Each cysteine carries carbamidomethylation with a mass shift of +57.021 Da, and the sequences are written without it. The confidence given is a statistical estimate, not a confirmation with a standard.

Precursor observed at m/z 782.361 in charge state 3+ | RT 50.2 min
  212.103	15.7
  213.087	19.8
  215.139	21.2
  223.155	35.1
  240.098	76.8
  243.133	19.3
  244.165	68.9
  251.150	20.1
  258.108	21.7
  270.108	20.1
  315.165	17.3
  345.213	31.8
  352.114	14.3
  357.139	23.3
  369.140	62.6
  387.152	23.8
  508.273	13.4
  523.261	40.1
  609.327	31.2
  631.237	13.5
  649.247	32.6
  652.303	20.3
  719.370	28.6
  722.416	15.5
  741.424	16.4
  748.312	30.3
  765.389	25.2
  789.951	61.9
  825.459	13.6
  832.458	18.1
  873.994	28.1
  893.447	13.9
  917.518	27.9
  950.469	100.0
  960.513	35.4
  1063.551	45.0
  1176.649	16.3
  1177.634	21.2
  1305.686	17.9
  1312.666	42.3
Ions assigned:
* 244.165 = y2 +PK
* 345.213 = y3 +T
* 508.273 = y4 +Y
* 609.327 = y5 +T
* 722.416 = y6 +L
* 387.152 = b4
* 369.140 = b4-H2O
* 270.108 = PN(deam)G internal
* 357.139 = SPN(deam)G internal
* 649.247 = PN(deam)GSYE internal
Likeliest peptide: SSPN(deam)GSYEVIEDENTLTYTPK, favoured, 80%; else none of these, outside chance, 20%
Precursor neutral mass: 2344.061 Da

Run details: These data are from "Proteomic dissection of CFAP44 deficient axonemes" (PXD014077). The sample was taken from Leishmania mexicana MHOM/GT/2001/U1103. The study asks how loss of the axonemal protein CFAP44 changes the protein composition of the Leishmania mexicana flagellar axoneme. Flagellar skeletons were purified from CFAP44 knockout promastigotes and the parental Cas9 T7 line and compared by label-free quantitative proteomics. The protease used was trypsin. Fragmentation was carried out by HCD, with Q Exactive as the instrument.